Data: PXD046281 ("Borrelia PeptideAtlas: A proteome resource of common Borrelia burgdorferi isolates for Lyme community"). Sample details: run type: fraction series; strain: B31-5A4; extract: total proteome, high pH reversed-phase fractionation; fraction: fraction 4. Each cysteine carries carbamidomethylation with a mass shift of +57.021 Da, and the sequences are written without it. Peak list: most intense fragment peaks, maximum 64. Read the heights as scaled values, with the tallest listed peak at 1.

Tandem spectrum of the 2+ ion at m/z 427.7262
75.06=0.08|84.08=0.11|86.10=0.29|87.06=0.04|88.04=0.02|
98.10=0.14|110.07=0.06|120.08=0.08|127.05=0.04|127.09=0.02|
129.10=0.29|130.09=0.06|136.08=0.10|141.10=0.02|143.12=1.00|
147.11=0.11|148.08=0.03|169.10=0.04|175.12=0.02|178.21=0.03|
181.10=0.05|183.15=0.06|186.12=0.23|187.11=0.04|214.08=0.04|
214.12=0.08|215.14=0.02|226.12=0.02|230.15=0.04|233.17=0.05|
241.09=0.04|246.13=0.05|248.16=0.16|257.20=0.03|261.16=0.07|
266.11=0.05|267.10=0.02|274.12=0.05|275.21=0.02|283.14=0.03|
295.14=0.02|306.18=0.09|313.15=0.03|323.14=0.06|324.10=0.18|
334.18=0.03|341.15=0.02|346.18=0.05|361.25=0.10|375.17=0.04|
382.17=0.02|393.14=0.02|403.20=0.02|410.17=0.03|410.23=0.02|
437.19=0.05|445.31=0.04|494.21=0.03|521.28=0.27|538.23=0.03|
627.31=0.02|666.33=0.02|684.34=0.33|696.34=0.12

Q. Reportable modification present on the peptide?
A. Yes, the peptide is modified: phosphorylation on S2.

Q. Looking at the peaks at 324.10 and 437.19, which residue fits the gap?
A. The interval measures 113.09 and matches leucine or isoleucine (L/I), residue mass 113.08.

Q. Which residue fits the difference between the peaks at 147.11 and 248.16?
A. Subtraction gives 101.05, which matches the residue mass of threonine (T) (101.05).

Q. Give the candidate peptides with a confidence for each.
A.
1. RS[Phospho]LGLTK	high

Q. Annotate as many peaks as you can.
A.
147.11 y1
248.16 y2
361.25 y3
324.10 b2
437.19 b3
494.21 b4
129.10 y1-H2O
130.09 y1-NH3
230.15 y2-H2O
295.14 b5-H2O(2+)
84.08 immonium K-NH3
86.10 immonium L/I

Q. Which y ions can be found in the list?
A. y1, y2 and y3.

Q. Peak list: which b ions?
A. b2, b3 and b4.